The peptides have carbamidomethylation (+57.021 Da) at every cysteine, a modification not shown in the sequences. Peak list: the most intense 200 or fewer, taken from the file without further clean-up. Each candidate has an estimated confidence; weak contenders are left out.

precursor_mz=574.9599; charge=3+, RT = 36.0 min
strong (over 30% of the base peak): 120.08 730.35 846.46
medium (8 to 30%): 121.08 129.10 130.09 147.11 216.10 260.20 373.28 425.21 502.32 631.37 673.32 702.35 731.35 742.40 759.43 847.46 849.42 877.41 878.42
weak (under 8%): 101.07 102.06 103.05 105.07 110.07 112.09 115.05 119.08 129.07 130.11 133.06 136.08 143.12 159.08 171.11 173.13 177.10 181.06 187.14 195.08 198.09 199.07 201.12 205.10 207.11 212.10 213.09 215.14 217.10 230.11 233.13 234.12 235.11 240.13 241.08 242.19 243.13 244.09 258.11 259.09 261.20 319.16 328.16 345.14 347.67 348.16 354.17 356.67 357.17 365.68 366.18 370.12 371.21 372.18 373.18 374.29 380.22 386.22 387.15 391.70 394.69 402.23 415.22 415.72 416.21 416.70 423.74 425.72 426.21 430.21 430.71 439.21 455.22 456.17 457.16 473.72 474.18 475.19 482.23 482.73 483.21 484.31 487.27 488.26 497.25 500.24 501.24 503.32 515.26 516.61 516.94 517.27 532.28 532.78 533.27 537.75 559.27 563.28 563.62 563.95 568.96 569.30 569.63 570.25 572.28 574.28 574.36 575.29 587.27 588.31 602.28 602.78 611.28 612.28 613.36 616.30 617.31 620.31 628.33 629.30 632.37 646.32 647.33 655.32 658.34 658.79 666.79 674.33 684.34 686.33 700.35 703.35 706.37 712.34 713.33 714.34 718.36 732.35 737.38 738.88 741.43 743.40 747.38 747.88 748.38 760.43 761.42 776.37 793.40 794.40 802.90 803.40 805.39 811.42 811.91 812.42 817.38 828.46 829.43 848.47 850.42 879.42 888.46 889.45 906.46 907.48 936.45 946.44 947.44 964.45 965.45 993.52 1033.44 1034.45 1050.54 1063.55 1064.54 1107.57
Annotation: 147.11 [y1 +K], 260.20 [y2 +L], 373.28 [y3 +L], 187.14 [y3^2], 502.32 [y4 +E], 631.37 [y5 +E], 759.43 [y6 +Q], 380.22 [y6^2], 846.46 [y7 +S], 423.74 [y7^2], 993.52 [y8 +F], 1050.54 [y9 +G], 1107.57 [y10 +G], 747.38 [y13^2 +RET], 811.42 [y14^2 +Q], 230.11 [b2 +TQ], 386.22 [b3 +R], 515.26 [b4 +E], 616.30 [b5 +T], 673.32 [b6 +G], 730.35 [b7 +G], 365.68 [b7^2], 877.41 [b8 +F], 439.21 [b8^2], 964.45 [b9 +S], 611.28 [b11^2 +QE], 129.10 [y1-H2O], 130.09 [y1-NH3], 242.19 [y2-H2O], 484.31 [y4-H2O], 613.36 [y5-H2O], 742.40 [y6-NH3], 371.21 [y6-H2O^2], 829.43 [y7-NH3], 415.22 [y7-NH3^2], 488.26 [y8-H2O^2], 738.88 [y13-NH3^2], 802.90 [y14-NH3^2], 212.10 [b2-H2O], 213.09 [b2-NH3], 497.25 [b4-H2O], 655.32 [b6-H2O], 328.16 [b6-H2O^2], 712.34 [b7-H2O], 356.67 [b7-H2O^2], 430.21 [b8-H2O^2], 946.44 [b9-H2O], 473.72 [b9-H2O^2], 537.75 [b10-H2O^2], 602.28 [b11-H2O^2], 666.79 [b12-H2O^2], 588.31 [a5], 702.35 [a7], 849.42 [a8], 936.45 [a9], 568.96 [prec-H2O^3], 115.05 [internal GG], 159.08 [internal TG], 177.10 [internal GF-CO], 198.09 [internal SQ-H2O], 205.10 [internal GF], 207.11 [internal FS-CO], 215.14 [internal EL-CO], 216.10 [internal SQ], 217.10 [internal FS-H2O], 235.11 [internal FS], 241.08 [internal EE-H2O], 243.13 [internal EL], 258.11 [internal QE], 259.09 [internal EE], 345.14 [internal SQE], 354.17 [internal EEL-H2O], 372.18 [internal EEL], 387.15 [internal QEE], 500.24 [internal QEEL], 101.07 [immonium Q], 102.06 [immonium E], 112.09 [immonium R-NH3], 120.08 [immonium F], 121.08 [immonium F isotope], 130.11 [y1-H2O isotope], 261.20 [y2 isotope], 357.17 [b7-H2O^2 isotope], 366.18 [b7^2 isotope], 373.18 [internal EEL isotope], 374.29 [y3 isotope], 415.72 [y7-NH3^2 isotope], 430.71 [b8-H2O^2 isotope], 503.32 [y4 isotope], 569.30 [prec-H2O^3 isotope], 569.63 [prec-H2O^3 2nd isotope], 602.78 [b11-H2O^2 isotope], 617.31 [b5 isotope], 632.37 [y5 isotope], 674.33 [b6 isotope], 703.35 [a7 isotope], 731.35 [b7 isotope], 732.35 [b7 2nd isotope], 743.40 [y6-NH3 isotope], 747.88 [y13^2 isotope], 760.43 [y6 isotope], 803.40 [y14-NH3^2 isotope], 811.91 [y14^2 isotope], 812.42 [y14^2 2nd isotope], 847.46 [y7 isotope], 848.47 [y7 2nd isotope], 850.42 [a8 isotope], 878.42 [b8 isotope], 879.42 [b8 2nd isotope], 947.44 [b9-H2O isotope], 965.45 [b9 isotope]
Putative peptide: TQRETGGFSQEELLK (confident, 99%)
Share of listed intensity explained: 75% | Cleavages seen: 14 of 14 | Observed mass: 1721.858 Da | Order not fixed by the main ion series: none

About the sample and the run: This one is from Homo sapiens. Experimental condition: method: Q Exactive, LC-MS/MS. Digestion protease: trypsin. Note that fragmentation was by HCD.